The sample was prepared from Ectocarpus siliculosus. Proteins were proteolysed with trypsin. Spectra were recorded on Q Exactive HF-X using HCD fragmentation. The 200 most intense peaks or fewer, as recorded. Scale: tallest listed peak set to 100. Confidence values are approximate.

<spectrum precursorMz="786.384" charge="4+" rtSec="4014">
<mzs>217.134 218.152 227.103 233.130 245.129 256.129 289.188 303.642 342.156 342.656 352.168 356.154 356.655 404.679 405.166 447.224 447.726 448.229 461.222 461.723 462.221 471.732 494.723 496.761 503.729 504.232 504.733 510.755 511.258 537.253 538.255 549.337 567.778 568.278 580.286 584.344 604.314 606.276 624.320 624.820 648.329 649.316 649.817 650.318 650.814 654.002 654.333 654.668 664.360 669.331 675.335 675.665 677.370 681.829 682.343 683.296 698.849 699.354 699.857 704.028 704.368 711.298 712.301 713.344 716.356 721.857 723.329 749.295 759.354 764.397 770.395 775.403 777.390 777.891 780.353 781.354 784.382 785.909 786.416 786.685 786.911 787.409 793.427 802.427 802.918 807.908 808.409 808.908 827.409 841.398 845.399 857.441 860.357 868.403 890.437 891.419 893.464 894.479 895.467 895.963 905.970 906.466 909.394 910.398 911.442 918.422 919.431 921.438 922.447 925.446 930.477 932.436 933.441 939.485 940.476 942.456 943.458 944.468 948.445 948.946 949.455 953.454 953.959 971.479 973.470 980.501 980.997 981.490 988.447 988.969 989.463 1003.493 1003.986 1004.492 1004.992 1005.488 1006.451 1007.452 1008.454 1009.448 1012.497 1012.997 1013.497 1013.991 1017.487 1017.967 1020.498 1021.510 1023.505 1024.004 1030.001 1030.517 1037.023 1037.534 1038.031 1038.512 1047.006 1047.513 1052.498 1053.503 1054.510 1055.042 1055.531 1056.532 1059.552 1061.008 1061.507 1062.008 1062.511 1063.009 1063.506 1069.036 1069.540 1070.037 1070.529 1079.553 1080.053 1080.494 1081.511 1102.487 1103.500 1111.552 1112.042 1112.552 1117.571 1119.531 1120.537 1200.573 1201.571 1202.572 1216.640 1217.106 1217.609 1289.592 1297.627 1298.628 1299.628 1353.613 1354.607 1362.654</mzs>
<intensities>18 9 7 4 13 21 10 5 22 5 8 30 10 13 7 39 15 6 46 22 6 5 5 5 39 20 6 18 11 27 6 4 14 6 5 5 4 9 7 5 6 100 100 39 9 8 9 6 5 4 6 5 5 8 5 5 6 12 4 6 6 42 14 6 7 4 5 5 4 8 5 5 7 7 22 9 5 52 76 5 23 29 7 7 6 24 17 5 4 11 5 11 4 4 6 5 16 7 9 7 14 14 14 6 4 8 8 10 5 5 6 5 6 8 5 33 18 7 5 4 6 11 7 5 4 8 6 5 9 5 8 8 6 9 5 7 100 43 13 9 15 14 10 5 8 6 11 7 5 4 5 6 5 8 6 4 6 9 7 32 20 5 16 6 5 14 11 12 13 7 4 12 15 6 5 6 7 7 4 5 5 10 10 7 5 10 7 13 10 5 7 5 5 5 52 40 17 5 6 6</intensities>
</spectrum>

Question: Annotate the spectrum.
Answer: {"218.152": "y(2)", "227.103": "internal PE", "356.154": "b(5)²⁺", "356.655": "b(5)²⁺ isotope", "404.679": "b(6)²⁺", "461.222": "b(7)²⁺", "461.723": "b(7)²⁺ isotope", "462.221": "b(7)²⁺ 2nd isotope", "471.732": "y(9)-CH4SO²⁺", "494.723": "y(9)-H2O²⁺", "503.729": "y(9)²⁺", "504.232": "y(9)²⁺ isotope", "504.733": "y(9)²⁺ 2nd isotope", "510.755": "b(8)²⁺", "511.258": "b(8)²⁺ isotope", "567.778": "b(9)²⁺", "568.278": "b(9)²⁺ isotope", "624.320": "b(10)²⁺", "624.820": "b(10)²⁺ isotope", "675.335": "b(16)³⁺", "675.665": "b(16)³⁺ isotope", "681.829": "b(11)²⁺", "711.298": "b(5)", "712.301": "b(5) isotope", "716.356": "y(7)-CH4SO", "723.329": "y(6)", "780.353": "y(7)", "781.354": "y(7) isotope", "793.427": "b(13)-H2O²⁺", "802.427": "b(13)²⁺", "845.399": "y(8)-CH4SO", "895.467": "b(14)²⁺", "895.963": "b(14)²⁺ isotope", "909.394": "y(8)", "910.398": "y(8) isotope", "921.438": "b(7)", "922.447": "b(7) isotope", "930.477": "b(15)-NH3²⁺", "942.456": "y(9)-CH4SO", "943.458": "y(9)-CH4SO isotope", "944.468": "y(9)-CH4SO 2nd isotope", "948.445": "y(16)²⁺", "948.946": "y(16)²⁺ isotope", "949.455": "y(16)²⁺ 2nd isotope", "953.454": "y(24)³⁺", "988.447": "y(9)-H2O", "1003.493": "b(8)-NH3", "1004.492": "b(8)-NH3 isotope", "1005.488": "b(8)-NH3 2nd isotope", "1006.451": "y(9)", "1007.452": "y(9) isotope", "1008.454": "y(9) 2nd isotope", "1012.497": "b(16)²⁺", "1012.997": "b(16)²⁺ isotope", "1013.497": "b(16)²⁺ 2nd isotope", "1013.991": "b(16)²⁺ 3rd isotope", "1020.498": "b(8)", "1021.510": "b(8) isotope", "1053.503": "y(18)-NH3²⁺", "1055.531": "y(10)-CH4SO", "1056.532": "y(10)-CH4SO isotope", "1069.036": "b(17)²⁺", "1069.540": "b(17)²⁺ isotope", "1070.037": "b(17)²⁺ 2nd isotope", "1079.553": "y(19)-CH4SO²⁺", "1080.053": "y(19)-CH4SO²⁺ isotope", "1111.552": "y(19)²⁺", "1117.571": "b(18)²⁺", "1119.531": "y(10)", "1120.537": "y(10) isotope", "1202.572": "y(11)-CH4SO", "1353.613": "y(12)", "1354.607": "y(12) isotope", "1362.654": "b(11)"}

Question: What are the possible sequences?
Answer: NR[+14.0157]EHC[+57.0215]PIVNLDKLWSM[+15.9949]LPEGTM[+15.9949]EQAK
Probability correct: 99%

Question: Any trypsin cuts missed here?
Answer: After K12; 1 in total.

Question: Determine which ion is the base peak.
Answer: The ion y(9) gives the peak at m/z 1006.451; it corresponds to the last 9 residues (PEGTMEQAK), charge 1+.